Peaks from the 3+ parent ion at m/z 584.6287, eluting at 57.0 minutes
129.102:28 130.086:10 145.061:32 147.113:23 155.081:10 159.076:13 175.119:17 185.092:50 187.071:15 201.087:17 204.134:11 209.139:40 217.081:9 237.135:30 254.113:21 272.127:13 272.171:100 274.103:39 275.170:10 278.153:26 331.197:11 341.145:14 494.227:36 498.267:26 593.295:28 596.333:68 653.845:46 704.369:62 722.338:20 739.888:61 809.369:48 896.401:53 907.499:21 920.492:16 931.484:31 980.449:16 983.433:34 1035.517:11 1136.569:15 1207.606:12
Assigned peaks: y1 +R at 175.12, y2 +P at 272.17, y4 +PE at 498.27, y8 at 907.50, y11++ +GAR at 596.33, y12++ +D at 653.85, y13++ +T at 704.37, y14++ +A at 739.89, b2 +SG at 145.06, b3 +E at 274.10, GE-CO internal at 159.08, GE internal at 187.07, EA internal at 201.09, TD internal at 217.08
Potential peptides: {"SGEATDGARPQALPEPR": "very high"}
Calculated mass: 1750.8598 Da
Precursor mass error: +2.5 ppm
Neutral mass: 1750.864 Da
Residues the ladder does not order: S1-G2, G7-R9, P10-L13, P14-E15

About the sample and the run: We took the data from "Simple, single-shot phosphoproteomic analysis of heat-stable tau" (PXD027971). Species listed for the study: Macaca mulatta and Rattus norvegicus. Recorded for this sample: material: dorsolateral prefrontal cortex; time: 25.3 years of age; age group: aged; extract: heat-stable fraction, total lysate (unenriched). For digestion, trypsin was used. MS instrument: Q Exactive.